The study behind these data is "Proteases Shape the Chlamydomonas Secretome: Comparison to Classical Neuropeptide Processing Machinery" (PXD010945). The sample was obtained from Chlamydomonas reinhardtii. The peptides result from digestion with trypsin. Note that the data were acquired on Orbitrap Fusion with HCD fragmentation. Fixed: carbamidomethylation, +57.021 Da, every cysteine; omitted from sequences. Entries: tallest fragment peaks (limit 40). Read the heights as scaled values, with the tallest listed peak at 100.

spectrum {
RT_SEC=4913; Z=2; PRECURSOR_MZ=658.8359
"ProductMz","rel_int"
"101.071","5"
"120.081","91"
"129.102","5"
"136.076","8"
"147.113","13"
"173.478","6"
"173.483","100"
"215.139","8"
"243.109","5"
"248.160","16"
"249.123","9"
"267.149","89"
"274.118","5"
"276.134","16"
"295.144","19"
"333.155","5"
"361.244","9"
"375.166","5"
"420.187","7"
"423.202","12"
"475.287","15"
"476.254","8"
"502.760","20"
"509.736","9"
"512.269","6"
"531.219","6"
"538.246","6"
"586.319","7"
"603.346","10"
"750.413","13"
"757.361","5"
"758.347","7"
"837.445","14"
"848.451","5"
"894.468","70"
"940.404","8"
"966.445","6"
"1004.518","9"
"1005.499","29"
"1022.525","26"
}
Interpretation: FFQGSFQNLTK - 0.99
Mods: none | Calculated mass: 1315.6561 Da | Error: +0.9 ppm | Share of listed intensity explained: 72% | Backbone bonds with an ion: 9 of 10 | Source protein: indole-3-glycerol-phosphate synthase (CHLRE_13g602350v5, A0A2K3D197) | Observed mass: 1315.657 Da | Residues the ladder does not order: none
Annotated peaks:
- 101.07: immonium Q
- 120.08: immonium F
- 129.10: y1-H2O
- 147.11: y1
- 215.14: int LT
- 243.11: int QN
- 248.16: y2
- 267.15: a2
- 276.13: int FQ
- 295.14: b2
- 333.16: int FQG
- 361.24: y3
- 420.19: int FQGS
- 423.20: b3
- 475.29: y4
- 502.76: y9-H2O++
- 586.32: y5-NH3
- 603.35: y5
- 750.41: y6
- 837.45: y7
- 894.47: y8
- 1004.52: y9-H2O
- 1005.50: y9-NH3
- 1022.53: y9